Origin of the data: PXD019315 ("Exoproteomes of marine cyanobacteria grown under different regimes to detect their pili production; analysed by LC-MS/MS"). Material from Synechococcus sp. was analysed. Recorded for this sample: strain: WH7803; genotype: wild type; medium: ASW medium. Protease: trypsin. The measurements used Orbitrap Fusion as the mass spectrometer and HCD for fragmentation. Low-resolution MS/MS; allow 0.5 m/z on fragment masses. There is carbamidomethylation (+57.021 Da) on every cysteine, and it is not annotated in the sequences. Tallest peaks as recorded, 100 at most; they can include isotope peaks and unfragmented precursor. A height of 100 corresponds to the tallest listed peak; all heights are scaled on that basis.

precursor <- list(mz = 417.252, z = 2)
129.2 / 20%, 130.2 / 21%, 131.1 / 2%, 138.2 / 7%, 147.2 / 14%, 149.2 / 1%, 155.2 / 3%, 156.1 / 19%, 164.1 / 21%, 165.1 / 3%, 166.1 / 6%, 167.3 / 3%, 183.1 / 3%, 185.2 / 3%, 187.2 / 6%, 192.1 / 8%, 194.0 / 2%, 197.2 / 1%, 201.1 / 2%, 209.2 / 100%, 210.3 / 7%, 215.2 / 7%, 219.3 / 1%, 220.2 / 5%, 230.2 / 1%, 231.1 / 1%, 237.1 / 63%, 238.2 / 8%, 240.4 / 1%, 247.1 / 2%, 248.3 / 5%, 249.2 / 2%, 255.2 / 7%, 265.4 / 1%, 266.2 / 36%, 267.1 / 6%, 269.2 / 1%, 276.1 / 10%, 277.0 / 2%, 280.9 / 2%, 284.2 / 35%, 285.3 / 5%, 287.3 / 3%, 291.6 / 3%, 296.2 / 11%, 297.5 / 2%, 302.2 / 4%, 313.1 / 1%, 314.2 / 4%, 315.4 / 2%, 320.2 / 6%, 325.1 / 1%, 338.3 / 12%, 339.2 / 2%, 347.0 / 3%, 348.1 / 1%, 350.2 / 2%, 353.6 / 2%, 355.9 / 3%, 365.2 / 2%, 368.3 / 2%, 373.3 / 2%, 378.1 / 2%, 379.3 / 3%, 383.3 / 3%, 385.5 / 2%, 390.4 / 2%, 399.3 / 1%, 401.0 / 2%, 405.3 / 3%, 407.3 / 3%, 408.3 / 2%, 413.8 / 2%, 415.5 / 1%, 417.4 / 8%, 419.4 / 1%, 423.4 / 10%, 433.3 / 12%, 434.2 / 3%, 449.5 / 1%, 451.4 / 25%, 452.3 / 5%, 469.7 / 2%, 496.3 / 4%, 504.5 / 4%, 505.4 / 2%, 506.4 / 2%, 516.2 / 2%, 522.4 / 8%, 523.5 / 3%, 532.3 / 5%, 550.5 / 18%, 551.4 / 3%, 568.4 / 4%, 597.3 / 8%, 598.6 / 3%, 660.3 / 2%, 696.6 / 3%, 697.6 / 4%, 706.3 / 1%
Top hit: HVTLVHK, very strong, 98%
Modifications: none
Elemental formula: C38H64N12O9
Matched intensity: 57%
Cleavages seen: 6 of 6
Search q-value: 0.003
Precursor neutral mass: 832.489 Da
Residues the ladder does not order: none
Assigned peaks: 147.2 y1, 284.2 y2, 383.3 y3, 496.3 y4, 696.6 y6, 237.1 b2, 338.3 b3, 451.4 b4, 550.5 b5, 129.2 y1-H2O, 130.2 y1-NH3, 266.2 y2-H2O, 320.2 b3-H2O, 433.3 b4-H2O, 532.3 b5-H2O, 209.2 a2, 423.4 a4, 434.2 b4-H2O+i, 452.3 b4+i, 551.4 b5+i